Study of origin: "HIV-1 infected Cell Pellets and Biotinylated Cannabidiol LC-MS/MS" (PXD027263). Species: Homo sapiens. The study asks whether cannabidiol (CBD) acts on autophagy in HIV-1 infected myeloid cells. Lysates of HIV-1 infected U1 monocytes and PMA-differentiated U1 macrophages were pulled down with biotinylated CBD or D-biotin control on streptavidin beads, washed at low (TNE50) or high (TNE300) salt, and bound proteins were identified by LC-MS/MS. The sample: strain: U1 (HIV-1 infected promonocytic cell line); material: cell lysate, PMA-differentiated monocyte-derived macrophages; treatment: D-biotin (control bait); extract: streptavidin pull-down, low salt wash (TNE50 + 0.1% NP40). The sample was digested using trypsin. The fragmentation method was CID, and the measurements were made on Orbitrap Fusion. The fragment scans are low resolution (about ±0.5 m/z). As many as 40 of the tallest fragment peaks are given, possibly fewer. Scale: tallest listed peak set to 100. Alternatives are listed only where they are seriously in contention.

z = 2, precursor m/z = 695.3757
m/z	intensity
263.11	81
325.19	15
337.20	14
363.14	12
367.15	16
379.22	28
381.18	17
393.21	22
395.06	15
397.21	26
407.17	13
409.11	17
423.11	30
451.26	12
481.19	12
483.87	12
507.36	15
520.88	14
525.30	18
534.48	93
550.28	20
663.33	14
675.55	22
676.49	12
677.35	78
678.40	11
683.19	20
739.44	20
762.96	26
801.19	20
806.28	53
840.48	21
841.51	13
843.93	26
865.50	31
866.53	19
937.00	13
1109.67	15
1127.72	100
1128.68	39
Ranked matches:
  TVPVQPAFSTVPF	80%
Measured neutral mass: 1388.737 Da
Fragment ions:
ion	m/z
b(11)	1127.72
y(2)	263.11
b(11) 13C	1128.68
y(8)	865.50
b(4)-H2O	379.22
b(4)	397.21
b(8)	840.48
y(5)	550.28
y(8) 13C	866.53
b(5)	525.30
b(11)-H2O	1109.67
b(5)-H2O	507.36
b(8) 13C	841.51